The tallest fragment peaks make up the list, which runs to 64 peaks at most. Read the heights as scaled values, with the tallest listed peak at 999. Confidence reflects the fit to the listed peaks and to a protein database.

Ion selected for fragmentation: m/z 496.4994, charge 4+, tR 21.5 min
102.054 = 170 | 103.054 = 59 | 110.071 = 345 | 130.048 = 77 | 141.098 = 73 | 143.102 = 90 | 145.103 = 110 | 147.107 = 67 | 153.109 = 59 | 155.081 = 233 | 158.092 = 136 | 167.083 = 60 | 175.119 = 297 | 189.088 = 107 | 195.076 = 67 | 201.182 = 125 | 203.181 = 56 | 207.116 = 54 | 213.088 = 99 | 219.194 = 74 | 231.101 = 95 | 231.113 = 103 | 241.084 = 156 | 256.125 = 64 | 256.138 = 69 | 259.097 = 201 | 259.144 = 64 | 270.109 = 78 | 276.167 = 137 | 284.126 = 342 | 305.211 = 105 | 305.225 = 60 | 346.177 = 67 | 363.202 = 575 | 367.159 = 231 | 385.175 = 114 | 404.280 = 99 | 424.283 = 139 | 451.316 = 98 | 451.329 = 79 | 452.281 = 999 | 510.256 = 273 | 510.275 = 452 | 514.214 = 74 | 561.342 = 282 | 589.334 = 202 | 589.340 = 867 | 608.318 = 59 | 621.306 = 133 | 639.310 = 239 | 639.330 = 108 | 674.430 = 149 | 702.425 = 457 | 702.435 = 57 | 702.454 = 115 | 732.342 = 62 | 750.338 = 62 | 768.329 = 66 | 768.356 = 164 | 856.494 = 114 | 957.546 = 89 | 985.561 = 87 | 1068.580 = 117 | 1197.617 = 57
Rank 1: (+304.21)-FHLPGETEEEFSTR (confidence 99%)
Theoretical neutral mass: 1981.9688 Da; Share of listed intensity explained: 63%; Protein match: Uncharacterized protein (Ahy_A03g016212, A0A445E2J6); Location: 239-252; Organism: Arachis hypogaea; Neutral mass: 1981.968 Da; Residues whose order the peaks leave open: P4-G5, E6-E8, E10-F11
Ions assigned: 102.054 (immonium E) | 110.071 (immonium H) | 155.081 (int PG) | 158.092 (y1-NH3) | 175.119 (y1) | 189.088 (int ST) | 259.144 (y2-NH3) | 276.167 (y2) | 284.126 (int PGE) | 305.211 (intact tag) | 346.177 (y3-NH3) | 363.202 (y3) | 385.175 (int PGET) | 424.283 (a1) | 452.281 (b1) | 514.214 (int PGETE) | 561.342 (a2) | 589.340 (b2) | 608.318 (b8²⁺) | 621.306 (y5-H2O) | 639.310 (y5) | 674.430 (a3) | 702.425 (b3) | 750.338 (y6-H2O) | 768.356 (y6) | 856.494 (b5) | 1068.580 (b7-H2O) | 1197.617 (b8-H2O)

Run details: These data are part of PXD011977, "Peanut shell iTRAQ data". The origin of the sample is Arachis hypogaea. Sample conditions: run type: fraction series; material: shell; extract: high-pH reversed-phase peptide fraction; itraq channels: mixed treatment conditions. Proteolysis: trypsin. For these measurements the instrument was TripleTOF 5600.